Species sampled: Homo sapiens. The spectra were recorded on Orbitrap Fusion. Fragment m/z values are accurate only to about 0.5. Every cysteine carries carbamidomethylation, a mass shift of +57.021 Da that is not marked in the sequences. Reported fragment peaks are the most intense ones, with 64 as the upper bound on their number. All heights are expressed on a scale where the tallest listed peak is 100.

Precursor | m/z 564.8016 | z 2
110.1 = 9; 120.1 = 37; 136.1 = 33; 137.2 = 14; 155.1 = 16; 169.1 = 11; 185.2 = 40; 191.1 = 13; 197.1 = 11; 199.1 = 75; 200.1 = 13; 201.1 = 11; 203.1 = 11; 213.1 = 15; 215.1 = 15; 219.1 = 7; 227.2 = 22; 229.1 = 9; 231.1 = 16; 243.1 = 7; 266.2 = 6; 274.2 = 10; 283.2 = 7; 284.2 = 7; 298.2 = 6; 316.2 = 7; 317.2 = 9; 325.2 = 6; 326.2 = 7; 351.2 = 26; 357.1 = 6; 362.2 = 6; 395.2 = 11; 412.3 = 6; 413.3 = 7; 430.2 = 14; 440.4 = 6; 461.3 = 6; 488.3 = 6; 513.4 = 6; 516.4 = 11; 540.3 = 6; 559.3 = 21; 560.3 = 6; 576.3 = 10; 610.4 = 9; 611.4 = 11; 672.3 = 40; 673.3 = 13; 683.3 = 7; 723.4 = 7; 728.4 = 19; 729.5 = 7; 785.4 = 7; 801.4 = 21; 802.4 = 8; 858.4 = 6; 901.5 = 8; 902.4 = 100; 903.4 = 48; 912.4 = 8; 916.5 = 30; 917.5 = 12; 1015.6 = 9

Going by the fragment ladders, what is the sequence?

From precursor m/z 564.8016 and charge 2+, the neutral mass comes to 1127.589 Da.

With water plus a proton (19.018) as the starting point, the y ladder from the C-terminus reads:
y(n) 185.2: +166.2 = a stretch of undetermined residues
y(n) 316.2: +131.0 = M
y(n) 430.2: +114.0 = N
y(n) 559.3: +129.1 = E
y(n) 672.3: +113.0 = L/I
y(n) 801.4: +129.1 = E
y(n) 902.4: +101.0 = T
y(n) 1015.6: +113.2 = L/I
Taking the last y ion from MH+ leaves 113.0 = L/I

From these steps alone: LLTELENM[166.2]. Mass does not tell L from I, so L stands for either.

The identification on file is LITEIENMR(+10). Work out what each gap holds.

The gap of 166.2 is R(+10), calculated 166.109.
Peptide mass: 1127.588 Da (calculated).

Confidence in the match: high, 99%
Peak assignments: {"185.2": "y1", "199.1": "a2", "227.2": "b2", "298.2": "y2-H2O", "316.2": "y2", "412.3": "y3-H2O", "413.3": "y3-NH3", "430.2": "y3", "559.3": "y4", "560.3": "y4 isotope", "672.3": "y5", "673.3": "y5 isotope", "785.4": "a7", "801.4": "y6", "802.4": "y6 isotope", "902.4": "y7", "903.4": "y7 isotope", "1015.6": "y8"}